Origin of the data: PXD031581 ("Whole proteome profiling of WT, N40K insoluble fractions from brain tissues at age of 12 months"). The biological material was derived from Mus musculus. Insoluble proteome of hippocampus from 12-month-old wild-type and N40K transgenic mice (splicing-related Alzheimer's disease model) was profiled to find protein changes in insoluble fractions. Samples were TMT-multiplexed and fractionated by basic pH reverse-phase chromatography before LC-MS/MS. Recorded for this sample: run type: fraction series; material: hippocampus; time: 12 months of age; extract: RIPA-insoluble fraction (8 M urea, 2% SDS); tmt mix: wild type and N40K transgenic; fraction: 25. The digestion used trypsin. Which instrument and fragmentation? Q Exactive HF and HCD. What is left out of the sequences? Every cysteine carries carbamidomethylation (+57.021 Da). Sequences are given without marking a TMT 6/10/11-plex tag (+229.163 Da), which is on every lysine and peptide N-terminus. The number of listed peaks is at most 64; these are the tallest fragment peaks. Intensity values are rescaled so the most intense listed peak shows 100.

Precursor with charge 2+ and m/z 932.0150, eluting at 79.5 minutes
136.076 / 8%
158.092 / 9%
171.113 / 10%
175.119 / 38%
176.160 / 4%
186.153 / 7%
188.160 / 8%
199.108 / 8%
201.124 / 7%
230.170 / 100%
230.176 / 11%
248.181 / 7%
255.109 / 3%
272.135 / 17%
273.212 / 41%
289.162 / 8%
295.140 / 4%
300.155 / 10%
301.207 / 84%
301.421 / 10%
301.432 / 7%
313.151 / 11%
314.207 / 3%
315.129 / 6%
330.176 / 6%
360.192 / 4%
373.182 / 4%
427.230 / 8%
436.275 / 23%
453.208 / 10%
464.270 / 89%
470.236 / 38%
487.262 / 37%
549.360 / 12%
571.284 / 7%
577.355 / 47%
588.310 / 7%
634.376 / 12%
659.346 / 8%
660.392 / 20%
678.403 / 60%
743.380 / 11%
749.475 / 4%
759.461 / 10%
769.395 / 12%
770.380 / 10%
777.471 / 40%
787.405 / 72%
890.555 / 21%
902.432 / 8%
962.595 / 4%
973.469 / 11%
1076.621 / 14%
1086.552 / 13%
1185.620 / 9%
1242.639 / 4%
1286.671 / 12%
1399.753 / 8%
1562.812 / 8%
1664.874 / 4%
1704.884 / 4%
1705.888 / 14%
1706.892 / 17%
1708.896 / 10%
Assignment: AYLTVLADQATPTNR
Chance of being right: 0.99
Alternatives: nothing close
Mods: only the fixed ones
Formula: C79[13C]4H136N21[15N]O26
Theoretical neutral mass: 1862.0101 Da
Precursor mass error: +2.9 ppm
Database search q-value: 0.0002
Measured neutral mass: 1862.015 Da
Order taken from the database: P12-T13
Identified fragments:
136.076 / 8% <imm(Y)>
158.092 / 9% <y1-NH3>
171.113 / 10% <int TP-CO>
175.119 / 38% <y1>
176.160 / 4% <none>
186.153 / 7% <none>
188.160 / 8% <none>
199.108 / 8% <int TP>
201.124 / 7% <int TV>
230.170 / 100% <cleaved tag>
230.176 / 11% <none>
248.181 / 7% <none>
255.109 / 3% <none>
272.135 / 17% <y2-NH3>
273.212 / 41% <a1>
289.162 / 8% <y2>
295.140 / 4% <int PTN-H2O>
300.155 / 10% <int LAD>
301.207 / 84% <b1>
301.421 / 10% <none>
301.432 / 7% <none>
313.151 / 11% <int PTN>
314.207 / 3% <int LTV>
315.129 / 6% <int ADQ>
330.176 / 6% <none>
360.192 / 4% <none>
373.182 / 4% <y3-NH3>
427.230 / 8% <none>
436.275 / 23% <a2>
453.208 / 10% <none>
464.270 / 89% <b2>
470.236 / 38% <y4-NH3>
487.262 / 37% <y4>
549.360 / 12% <a3>
571.284 / 7% <y5-NH3>
577.355 / 47% <b3>
588.310 / 7% <y5>
634.376 / 12% <none>
659.346 / 8% <y6>
660.392 / 20% <b4-H2O>
678.403 / 60% <b4>
743.380 / 11% <none>
749.475 / 4% <a5>
759.461 / 10% <b5-H2O>
769.395 / 12% <y7-H2O>
770.380 / 10% <y7-NH3>
777.471 / 40% <b5>
787.405 / 72% <y7>
890.555 / 21% <b6>
902.432 / 8% <y8>
962.595 / 4% <none>
973.469 / 11% <y9>
1076.621 / 14% <b8>
1086.552 / 13% <y10>
1185.620 / 9% <y11>
1242.639 / 4% <none>
1286.671 / 12% <y12>
1399.753 / 8% <y13>
1562.812 / 8% <y14>
1664.874 / 4% <none>
1704.884 / 4% <none>
1705.888 / 14% <none>
1706.892 / 17% <none>
1708.896 / 10% <none>